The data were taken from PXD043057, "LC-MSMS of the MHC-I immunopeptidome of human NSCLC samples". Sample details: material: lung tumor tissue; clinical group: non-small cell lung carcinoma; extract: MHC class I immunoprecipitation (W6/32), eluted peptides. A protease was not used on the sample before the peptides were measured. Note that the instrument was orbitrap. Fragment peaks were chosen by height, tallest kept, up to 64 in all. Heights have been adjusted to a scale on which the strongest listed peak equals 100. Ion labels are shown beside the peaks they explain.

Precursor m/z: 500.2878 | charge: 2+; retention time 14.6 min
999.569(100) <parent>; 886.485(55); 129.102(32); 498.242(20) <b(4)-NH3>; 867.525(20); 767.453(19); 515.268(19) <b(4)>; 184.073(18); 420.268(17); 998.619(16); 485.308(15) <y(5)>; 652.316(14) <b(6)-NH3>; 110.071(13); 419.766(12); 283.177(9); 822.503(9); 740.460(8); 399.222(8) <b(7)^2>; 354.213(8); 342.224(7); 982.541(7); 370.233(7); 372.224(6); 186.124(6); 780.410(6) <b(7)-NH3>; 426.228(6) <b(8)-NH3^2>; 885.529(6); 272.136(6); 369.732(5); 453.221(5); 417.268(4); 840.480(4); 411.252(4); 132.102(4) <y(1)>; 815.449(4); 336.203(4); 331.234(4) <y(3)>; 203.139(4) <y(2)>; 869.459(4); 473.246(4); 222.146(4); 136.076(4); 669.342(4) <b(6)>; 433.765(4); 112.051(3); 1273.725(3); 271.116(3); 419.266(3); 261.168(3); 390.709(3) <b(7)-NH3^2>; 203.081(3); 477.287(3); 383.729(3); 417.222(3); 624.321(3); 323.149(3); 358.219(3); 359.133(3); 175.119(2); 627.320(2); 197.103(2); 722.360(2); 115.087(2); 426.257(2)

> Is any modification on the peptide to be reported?
No, there is none to report.

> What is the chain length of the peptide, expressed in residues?
The peptide is 9 residues long.

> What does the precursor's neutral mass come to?
The calculation (m/z − 1.00728) × 2 returns 998.561 Da.

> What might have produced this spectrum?
SRRDPGKAI 99%